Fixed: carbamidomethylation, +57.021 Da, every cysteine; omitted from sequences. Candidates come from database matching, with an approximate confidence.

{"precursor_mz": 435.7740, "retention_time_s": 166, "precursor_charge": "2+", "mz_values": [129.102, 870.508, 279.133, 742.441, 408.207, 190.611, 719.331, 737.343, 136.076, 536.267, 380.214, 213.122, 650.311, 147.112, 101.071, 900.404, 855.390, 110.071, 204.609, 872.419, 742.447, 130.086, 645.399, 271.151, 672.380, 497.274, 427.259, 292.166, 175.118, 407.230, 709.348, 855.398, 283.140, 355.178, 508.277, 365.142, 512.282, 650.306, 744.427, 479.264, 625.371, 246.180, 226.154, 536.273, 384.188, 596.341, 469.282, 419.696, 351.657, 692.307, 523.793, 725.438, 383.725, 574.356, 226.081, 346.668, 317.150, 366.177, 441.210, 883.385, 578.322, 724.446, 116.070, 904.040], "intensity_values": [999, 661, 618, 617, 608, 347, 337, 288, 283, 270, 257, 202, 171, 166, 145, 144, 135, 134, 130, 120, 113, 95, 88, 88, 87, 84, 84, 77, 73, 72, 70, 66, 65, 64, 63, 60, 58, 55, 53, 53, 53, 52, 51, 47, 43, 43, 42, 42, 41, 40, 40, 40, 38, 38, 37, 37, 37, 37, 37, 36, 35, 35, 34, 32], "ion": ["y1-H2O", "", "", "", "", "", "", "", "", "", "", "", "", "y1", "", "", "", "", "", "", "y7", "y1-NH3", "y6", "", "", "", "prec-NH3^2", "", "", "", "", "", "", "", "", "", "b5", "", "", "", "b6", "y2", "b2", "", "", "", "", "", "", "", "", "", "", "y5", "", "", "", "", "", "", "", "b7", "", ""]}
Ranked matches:
1) KPANTLVK [0.90]
Modified residues: none; Formula: C39H71N11O11; Monoisotopic mass: 869.5335 Da; Mass error: -0.0 ppm; Explained intensity: 20%; Cleavages seen: 6 of 7; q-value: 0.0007; Stretches of unproven order: N4-T5
Apparently also in the isolation window: RGGHQNSYKPY/3 at m/z 436.21, with 271.151 b3, 279.133 y2, 407.230 y3, 408.207 b4, 536.267 b5, 650.311 b6, 737.343 b7, 900.404 b8

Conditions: The peptides come from proteins digested with trypsin. The peptides were measured on Orbitrap Fusion Lumos.